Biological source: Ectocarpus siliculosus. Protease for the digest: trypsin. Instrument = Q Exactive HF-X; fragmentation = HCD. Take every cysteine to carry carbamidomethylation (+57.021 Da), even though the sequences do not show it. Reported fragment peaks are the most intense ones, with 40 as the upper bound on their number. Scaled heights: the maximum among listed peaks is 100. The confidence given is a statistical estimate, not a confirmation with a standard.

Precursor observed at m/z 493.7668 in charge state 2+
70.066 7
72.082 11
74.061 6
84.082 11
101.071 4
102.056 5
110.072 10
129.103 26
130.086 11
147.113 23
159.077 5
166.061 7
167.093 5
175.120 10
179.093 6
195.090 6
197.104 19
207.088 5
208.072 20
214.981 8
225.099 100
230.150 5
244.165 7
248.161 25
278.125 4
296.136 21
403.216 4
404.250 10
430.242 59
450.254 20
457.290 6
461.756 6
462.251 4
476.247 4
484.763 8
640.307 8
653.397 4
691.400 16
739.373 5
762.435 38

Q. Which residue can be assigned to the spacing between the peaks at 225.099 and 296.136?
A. The two peaks differ by 71.037; this matches alanine (A), residue mass 71.037.

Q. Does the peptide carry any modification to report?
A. None to report.

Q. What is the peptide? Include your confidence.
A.
#1 SHASTVGVTK (confident)

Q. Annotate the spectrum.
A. 147.113 y1, 248.161 y2, 404.250 y4, 691.400 y7, 762.435 y8, 450.254 y9^2, 225.099 b2, 296.136 b3, 640.307 b7, 739.373 b8, 129.103 y1-H2O, 130.086 y1-NH3, 230.150 y2-H2O, 207.088 b2-H2O, 278.125 b3-H2O, 197.104 a2, 484.763 p-H2O^2, 159.077 int. AS, 72.082 V immonium, 74.061 T immonium, 84.082 K-NH3 immonium, 110.072 H immonium

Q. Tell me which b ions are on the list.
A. b2, b3, b7 and b8.